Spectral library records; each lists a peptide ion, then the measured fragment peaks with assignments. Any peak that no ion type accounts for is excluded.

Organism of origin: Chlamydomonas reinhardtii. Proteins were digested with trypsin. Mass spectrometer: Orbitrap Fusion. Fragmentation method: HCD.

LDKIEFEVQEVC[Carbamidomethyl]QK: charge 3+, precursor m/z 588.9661
102.055, int 17 = Imm-E
120.081, int 36 = Imm-F
129.102, int 48 = y1-H2O
130.086, int 21 = y1-NH3
147.113, int 31 = y1
201.123, int 22 = a2
229.119, int 17 = b2
257.160, int 22 = y2-H2O
275.172, int 25 = y2
357.213, int 18 = b3
387.183, int 46 = y6-H2O++
435.202, int 71 = y3
438.229, int 19 = b7++
486.257, int 23 = internal DKIE
534.270, int 74 = y4
599.339, int 34 = b5
645.301, int 26 = y5-H2O
663.313, int 100 = y5
774.344, int 100 = y6-NH3
791.369, int 76 = y6
875.452, int 84 = b7
890.440, int 53 = y7
974.519, int 28 = b8
Confidence: 99%

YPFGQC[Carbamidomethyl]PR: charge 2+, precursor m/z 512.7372
120.081, int 8 = Imm-F
136.076, int 35 = Imm-Y
175.119, int 3 = y1
205.097, int 2 = internal FG
217.133, int 20 = internal PF-CO
233.128, int 21 = a2
245.128, int 9 = internal PF
255.145, int 3 = y2-NH3
261.123, int 15 = b2
272.171, int 4 = y2
333.156, int 1 = internal FGQ
382.679, int 6 = y6++
408.192, int 3 = b3
415.175, int 2 = y3-NH3
430.209, int 2 = internal PFGQ
431.205, int 97 = y7++
432.203, int 11 = y3
493.185, int 2 = internal FGQC[Carbamidomethyl]
504.223, int 4 = precursor-NH3++
504.725, int 4 = precursor-NH3++ M+1
560.261, int 5 = y4
600.256, int 3 = y5-NH3
617.282, int 69 = y5
747.323, int 2 = y6-NH3
764.351, int 100 = y6
861.404, int 25 = y7
Confidence: 99%

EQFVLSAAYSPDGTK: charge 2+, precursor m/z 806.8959
120.081, int 27 = Imm-F
129.102, int 11 = y1-H2O
147.113, int 13 = y1
240.098, int 65 = b2-H2O
258.108, int 92 = b2
305.182, int 28 = y3
387.166, int 100 = b3-H2O
405.176, int 36 = b3
517.261, int 89 = y5
604.294, int 56 = y6
767.356, int 55 = y7
838.394, int 39 = y8
996.462, int 100 = y10
1109.547, int 84 = y11
1208.615, int 26 = y12
Confidence: 99%